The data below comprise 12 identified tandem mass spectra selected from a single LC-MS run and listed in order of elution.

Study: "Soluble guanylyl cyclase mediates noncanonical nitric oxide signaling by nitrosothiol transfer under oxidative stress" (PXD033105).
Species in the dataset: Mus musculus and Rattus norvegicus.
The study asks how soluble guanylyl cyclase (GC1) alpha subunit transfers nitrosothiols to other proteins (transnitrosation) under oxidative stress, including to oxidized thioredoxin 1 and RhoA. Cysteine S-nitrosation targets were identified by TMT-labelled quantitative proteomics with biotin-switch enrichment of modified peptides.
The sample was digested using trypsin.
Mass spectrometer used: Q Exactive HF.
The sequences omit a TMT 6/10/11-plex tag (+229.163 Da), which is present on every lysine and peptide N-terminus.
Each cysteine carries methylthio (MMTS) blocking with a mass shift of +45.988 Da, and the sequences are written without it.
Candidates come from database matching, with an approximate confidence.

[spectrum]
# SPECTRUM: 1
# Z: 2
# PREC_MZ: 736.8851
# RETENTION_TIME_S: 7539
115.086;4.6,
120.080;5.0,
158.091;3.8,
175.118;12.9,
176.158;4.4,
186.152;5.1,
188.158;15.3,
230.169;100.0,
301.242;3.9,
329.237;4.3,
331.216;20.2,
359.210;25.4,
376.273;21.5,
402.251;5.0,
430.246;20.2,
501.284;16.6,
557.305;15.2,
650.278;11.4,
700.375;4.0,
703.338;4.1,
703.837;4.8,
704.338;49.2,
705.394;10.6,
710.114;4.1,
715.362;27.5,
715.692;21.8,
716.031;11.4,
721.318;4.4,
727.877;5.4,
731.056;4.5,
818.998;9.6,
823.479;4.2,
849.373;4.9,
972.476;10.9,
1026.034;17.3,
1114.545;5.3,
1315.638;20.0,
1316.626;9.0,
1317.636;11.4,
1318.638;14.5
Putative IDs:
- EAACAQTFK | 0.99
Interpreted peaks:
ion	m/z
cleaved tag	230.169
b1	359.210
y1	376.273
b2	430.246
a1	331.216
b3	501.284
b4	650.278
y6	972.476
parent-H2O 2+	727.877
y8	1114.545
F immonium	120.080
a2	402.251
b6	849.373
b5	721.318
y5	823.479

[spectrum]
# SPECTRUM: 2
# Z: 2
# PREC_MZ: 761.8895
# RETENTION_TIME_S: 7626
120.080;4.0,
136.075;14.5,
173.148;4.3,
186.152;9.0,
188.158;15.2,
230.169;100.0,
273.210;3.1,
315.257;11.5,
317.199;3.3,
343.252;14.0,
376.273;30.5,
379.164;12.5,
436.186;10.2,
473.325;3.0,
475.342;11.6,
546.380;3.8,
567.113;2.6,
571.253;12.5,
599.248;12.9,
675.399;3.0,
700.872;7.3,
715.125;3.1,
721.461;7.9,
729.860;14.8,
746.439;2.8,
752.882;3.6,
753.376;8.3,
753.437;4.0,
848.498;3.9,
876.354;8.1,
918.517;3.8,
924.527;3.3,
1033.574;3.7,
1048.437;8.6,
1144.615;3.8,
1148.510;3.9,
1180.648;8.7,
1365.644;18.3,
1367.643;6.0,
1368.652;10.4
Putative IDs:
- CGYYNTAVK | 0.99
Interpreted peaks:
ion	m/z
cleaved tag	230.169
y1	376.273
Y immonium	136.075
b3	599.248
b1	379.164
a3	571.253
y2	475.342
b2	436.186
b7	1048.437
parent-NH3 2+	753.376
b5	876.354
y8	1144.615
y3	546.380
parent-H2O 2+	752.882
y6	924.527
Likely interfering peptide: IFGQANTSVK, charge 2, m/z 761.95; its peaks: b4 675.399, b5 746.439, y6 848.498, y8 1033.574, y9 1180.648

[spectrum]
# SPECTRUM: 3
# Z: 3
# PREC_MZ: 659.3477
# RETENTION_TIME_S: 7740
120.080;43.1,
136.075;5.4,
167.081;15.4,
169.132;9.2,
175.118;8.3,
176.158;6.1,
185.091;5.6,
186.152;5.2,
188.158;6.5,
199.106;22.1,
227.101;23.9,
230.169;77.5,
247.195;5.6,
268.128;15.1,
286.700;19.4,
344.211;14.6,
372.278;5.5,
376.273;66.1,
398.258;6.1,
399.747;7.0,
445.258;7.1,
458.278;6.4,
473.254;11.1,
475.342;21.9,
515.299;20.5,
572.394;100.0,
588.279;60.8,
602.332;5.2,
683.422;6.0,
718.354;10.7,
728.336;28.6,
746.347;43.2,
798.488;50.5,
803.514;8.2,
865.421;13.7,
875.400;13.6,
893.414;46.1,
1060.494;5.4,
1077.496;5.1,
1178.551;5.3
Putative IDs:
- NEDASFPSTPEPVK | 0.99
Interpreted peaks:
ion	m/z
y3	572.394
cleaved tag	230.169
y1	376.273
b3	588.279
y5	798.488
b6	893.414
b5	746.347
F immonium	120.080
b5-H2O	728.336
internal PE	227.101
internal TP	199.106
y2	475.342
y3 2+	286.700
internal PS-H2O	167.081
b1	344.211
a6	865.421
b6-H2O	875.400
b2	473.254
a5	718.354
a2	445.258
y5 2+	399.747
y4-H2O	683.422
internal PS	185.091
b9	1178.551
b8	1077.496

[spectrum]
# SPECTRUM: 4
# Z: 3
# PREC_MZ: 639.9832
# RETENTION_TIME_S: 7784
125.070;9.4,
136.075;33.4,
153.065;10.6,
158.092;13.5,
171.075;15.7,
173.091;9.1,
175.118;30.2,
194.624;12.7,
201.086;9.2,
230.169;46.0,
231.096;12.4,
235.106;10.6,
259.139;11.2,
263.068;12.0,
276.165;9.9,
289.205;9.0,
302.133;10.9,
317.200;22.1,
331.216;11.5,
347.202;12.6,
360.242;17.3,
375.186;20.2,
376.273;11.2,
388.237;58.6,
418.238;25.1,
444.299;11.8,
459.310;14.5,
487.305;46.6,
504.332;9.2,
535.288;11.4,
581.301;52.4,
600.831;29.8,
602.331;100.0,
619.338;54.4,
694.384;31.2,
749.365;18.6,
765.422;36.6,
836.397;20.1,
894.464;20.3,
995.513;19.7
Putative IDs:
- SAVDM[Oxidation]SSTEALYAATR | 0.99
Interpreted peaks:
ion	m/z
b4	602.331
b2	388.237
y5	581.301
b3	487.305
cleaved tag	230.169
y7	765.422
Y immonium	136.075
y6	694.384
y1	175.118
y4	418.238
b1	317.200
y8	894.464
b6	836.397
y9	995.513
b5	749.365
a2	360.242
a3	459.310
y1-NH3	158.092
y3	347.202
internal TE	231.096
internal DM[Oxidation]	263.068
y2-NH3	259.139
internal TEA	302.133
internal YA	235.106
y2	276.165
internal EA	201.086
internal AT	173.091
a1	289.205

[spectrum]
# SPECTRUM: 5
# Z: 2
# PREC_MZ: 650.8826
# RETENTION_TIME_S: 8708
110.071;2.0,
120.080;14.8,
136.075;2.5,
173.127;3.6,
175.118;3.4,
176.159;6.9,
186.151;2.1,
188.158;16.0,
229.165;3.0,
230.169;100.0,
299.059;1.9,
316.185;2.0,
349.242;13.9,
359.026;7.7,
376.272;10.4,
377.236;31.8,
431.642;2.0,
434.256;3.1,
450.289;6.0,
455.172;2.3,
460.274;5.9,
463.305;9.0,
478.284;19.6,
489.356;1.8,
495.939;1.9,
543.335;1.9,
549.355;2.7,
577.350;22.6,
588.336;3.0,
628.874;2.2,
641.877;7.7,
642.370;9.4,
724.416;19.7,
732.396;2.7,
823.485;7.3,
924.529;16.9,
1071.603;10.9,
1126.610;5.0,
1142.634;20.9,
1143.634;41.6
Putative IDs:
- FTVFNSK | 0.99
Interpreted peaks:
ion	m/z
cleaved tag	230.169
b1	377.236
b3	577.350
b4	724.416
b2	478.284
y6	924.529
F immonium	120.080
a1	349.242
y1	376.272
parent-NH3 2+	642.370
y2	463.305
parent-H2O 2+	641.877
y5	823.485
a2	450.289
b2-H2O	460.274
a3	549.355

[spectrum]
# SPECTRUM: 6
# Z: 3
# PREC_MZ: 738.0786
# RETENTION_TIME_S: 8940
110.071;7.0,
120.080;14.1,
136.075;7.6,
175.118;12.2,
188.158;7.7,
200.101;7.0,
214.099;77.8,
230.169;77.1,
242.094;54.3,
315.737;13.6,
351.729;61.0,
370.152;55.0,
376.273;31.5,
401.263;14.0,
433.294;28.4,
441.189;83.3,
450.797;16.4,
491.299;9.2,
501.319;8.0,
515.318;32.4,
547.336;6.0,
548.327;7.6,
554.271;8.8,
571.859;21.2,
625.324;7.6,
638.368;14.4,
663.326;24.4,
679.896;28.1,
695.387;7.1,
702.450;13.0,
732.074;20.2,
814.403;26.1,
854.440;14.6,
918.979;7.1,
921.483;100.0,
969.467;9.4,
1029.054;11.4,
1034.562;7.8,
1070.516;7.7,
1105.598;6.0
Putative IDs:
- KDVVELTDDTFDK | 0.99
Interpreted peaks:
ion	m/z
cleaved tag	230.169
b2 2+	351.729
b5 2+	515.318
y1	376.273
b8 2+	679.896
b6 2+	571.859
parent-H2O 3+	732.074
b4 2+	450.797
y5	854.440
y3	638.368
F immonium	120.080
b3 2+	401.263
b2	702.450
y6	969.467
y2	491.299
y7	1070.516
b12 2+	918.979

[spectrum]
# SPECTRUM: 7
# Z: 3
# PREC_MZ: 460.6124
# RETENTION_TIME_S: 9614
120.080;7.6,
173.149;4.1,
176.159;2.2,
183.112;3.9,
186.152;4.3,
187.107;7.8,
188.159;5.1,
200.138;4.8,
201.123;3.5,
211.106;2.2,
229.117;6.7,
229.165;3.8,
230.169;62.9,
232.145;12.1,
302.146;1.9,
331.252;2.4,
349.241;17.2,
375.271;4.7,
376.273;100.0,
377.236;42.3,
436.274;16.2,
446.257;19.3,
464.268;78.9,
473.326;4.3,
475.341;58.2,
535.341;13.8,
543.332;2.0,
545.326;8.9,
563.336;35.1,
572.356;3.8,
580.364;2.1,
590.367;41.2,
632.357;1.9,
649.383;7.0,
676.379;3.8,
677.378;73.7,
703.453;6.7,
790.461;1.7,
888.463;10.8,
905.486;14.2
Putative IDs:
- FSVNLDVK | 0.99
Interpreted peaks:
ion	m/z
y1	376.273
b2	464.268
b4	677.378
cleaved tag	230.169
y2	475.341
b1	377.236
y3	590.367
b3	563.336
b2-H2O	446.257
a1	349.241
a2	436.274
b6	905.486
a3	535.341
b6-NH3	888.463
b3-H2O	545.326
internal SV	187.107
F immonium	120.080
a4	649.383
y4	703.453
internal LD	229.117
y3-H2O	572.356
internal LD-CO	201.123
b5	790.461

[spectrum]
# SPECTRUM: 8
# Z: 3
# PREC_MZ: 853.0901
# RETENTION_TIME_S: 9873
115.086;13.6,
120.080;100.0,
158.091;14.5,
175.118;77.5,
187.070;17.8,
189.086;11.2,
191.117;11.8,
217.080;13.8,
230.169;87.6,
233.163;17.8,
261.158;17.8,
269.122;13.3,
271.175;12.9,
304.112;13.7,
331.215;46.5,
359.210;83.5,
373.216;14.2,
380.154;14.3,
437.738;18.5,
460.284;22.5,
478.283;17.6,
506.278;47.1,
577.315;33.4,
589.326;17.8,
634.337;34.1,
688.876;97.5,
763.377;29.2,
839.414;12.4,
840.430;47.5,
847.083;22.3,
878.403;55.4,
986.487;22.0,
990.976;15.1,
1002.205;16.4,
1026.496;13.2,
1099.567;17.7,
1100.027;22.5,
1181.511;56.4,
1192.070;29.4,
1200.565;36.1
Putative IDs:
- EFAGEDTSDLFLEERETALR | 0.99
Interpreted peaks:
ion	m/z
F immonium	120.080
y11 2+	688.876
cleaved tag	230.169
b1	359.210
y1	175.118
b9	1181.511
b6	878.403
y14 2+	840.430
b2	506.278
a1	331.215
b4	634.337
b3	577.315
b19 2+	1192.070
b5	763.377
y4	460.284
parent-H2O 3+	847.083
y8-NH3	986.487
y7 2+	437.738
internal LF-CO	233.163
y5	589.326
internal LF	261.158
internal GE	187.070
y9-NH3	1099.567
a2	478.283
y17 2+	990.976
y1-NH3	158.091
y6 2+	373.216
internal DT	217.080
internal DTS	304.112
y18 2+	1026.496
y2-NH3	271.175
internal TS	189.086

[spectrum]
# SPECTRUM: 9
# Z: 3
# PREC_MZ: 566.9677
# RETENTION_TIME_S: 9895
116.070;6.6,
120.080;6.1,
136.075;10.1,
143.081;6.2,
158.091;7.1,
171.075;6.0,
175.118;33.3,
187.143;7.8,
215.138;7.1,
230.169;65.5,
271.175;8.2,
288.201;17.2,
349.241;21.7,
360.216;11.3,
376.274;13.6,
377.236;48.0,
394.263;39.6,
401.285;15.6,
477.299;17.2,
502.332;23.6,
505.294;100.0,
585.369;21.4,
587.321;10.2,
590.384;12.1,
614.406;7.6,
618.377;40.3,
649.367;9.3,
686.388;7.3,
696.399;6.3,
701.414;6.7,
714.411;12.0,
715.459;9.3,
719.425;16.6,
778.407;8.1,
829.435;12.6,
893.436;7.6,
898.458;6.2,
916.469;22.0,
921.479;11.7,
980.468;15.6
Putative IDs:
- FQLTSDEM[Oxidation]TLLR | 0.99
Interpreted peaks:
ion	m/z
b2	505.294
cleaved tag	230.169
b1	377.236
b3	618.377
y1	175.118
y4	502.332
y8-CH4SO	916.469
a1	349.241
y5-CH4SO	585.369
y2	288.201
a2	477.299
b4	719.425
y3	401.285
y8	980.468
y7-CH4SO	829.435
a3	590.384
y6-CH4SO	714.411
b6	921.479
y5	649.367
y2-NH3	271.175
y6	778.407
internal LT-CO	187.143
y7	893.436
y1-NH3	158.091
internal LT	215.138
b4-H2O	701.414
F immonium	120.080

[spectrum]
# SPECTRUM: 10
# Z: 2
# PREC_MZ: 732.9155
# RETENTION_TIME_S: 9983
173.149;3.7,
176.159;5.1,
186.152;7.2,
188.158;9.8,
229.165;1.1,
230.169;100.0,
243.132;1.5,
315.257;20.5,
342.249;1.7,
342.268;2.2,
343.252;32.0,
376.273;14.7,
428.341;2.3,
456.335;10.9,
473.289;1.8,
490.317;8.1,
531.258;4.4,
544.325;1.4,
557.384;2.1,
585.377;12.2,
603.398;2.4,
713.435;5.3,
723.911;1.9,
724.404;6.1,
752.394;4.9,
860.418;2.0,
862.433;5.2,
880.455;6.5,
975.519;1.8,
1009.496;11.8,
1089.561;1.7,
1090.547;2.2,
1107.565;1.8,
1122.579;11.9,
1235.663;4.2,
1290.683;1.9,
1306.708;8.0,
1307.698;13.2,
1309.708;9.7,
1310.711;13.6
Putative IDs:
- IIEQCLNK | 0.99
Interpreted peaks:
ion	m/z
cleaved tag	230.169
b1	343.252
a1	315.257
y1	376.273
b3	585.377
y7	1122.579
y6	1009.496
b2	456.335
y2	490.317
y5	880.455
parent-NH3 2+	724.404
b4	713.435
b5	862.433
y4	752.394
y3	603.398
a2	428.341
a3	557.384
parent-H2O 2+	723.911
b6	975.519
y2-NH3	473.289
b7	1089.561
internal IE	243.132

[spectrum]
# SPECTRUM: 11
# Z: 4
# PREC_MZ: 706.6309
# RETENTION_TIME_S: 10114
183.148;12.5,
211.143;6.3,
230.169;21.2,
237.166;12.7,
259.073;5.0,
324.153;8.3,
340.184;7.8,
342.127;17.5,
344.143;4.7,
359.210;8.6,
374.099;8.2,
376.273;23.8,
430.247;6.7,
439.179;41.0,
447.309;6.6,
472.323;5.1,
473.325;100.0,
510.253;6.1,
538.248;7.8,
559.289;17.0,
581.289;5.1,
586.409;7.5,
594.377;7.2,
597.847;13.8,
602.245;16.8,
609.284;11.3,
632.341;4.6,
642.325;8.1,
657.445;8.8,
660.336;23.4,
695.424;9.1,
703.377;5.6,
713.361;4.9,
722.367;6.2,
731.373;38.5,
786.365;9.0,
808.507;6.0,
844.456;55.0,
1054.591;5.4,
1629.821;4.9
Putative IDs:
- EAETALPIEM[Oxidation]DLAPPEDVALPK | 0.99
Interpreted peaks:
ion	m/z
y2	473.325
b6	844.456
internal PPED	439.179
b5	731.373
y1	376.273
b4	660.336
cleaved tag	230.169
internal PED	342.127
b3	559.289
internal PIEM[Oxidation]D	602.245
y9 2+	597.847
y2 2+	237.166
internal LP-CO	183.148
internal PPEDVA	609.284
y4	657.445
b1	359.210
internal PPE	324.153
b4-H2O	642.325
internal PPEDV	538.248
internal PIE	340.184
y3	586.409
b2	430.247
internal LP	211.143
a5	703.377
b8	1054.591
b5-H2O	713.361
b13	1629.821
internal EDV	344.143
a4	632.341

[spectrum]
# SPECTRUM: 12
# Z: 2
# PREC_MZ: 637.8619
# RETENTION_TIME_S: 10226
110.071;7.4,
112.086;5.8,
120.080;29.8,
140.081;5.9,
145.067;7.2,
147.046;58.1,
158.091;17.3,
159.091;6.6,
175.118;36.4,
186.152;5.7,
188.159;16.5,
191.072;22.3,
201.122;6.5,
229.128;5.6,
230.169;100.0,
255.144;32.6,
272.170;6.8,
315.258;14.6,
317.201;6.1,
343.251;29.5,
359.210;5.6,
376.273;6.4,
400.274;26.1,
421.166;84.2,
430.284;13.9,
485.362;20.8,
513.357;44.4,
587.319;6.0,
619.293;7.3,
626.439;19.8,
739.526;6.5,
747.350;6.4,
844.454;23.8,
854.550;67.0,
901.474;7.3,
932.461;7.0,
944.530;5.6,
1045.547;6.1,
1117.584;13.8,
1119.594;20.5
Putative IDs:
- LGLLLDCPR | 0.99
Interpreted peaks:
ion	m/z
cleaved tag	230.169
y3	421.166
b6	854.550
b3	513.357
y1	175.118
y2-NH3	255.144
b1	343.251
b2	400.274
a3	485.362
b4	626.439
y1-NH3	158.091
a1	315.258
y8	932.461
y2	272.170
b5	739.526
R-NH3 immonium	112.086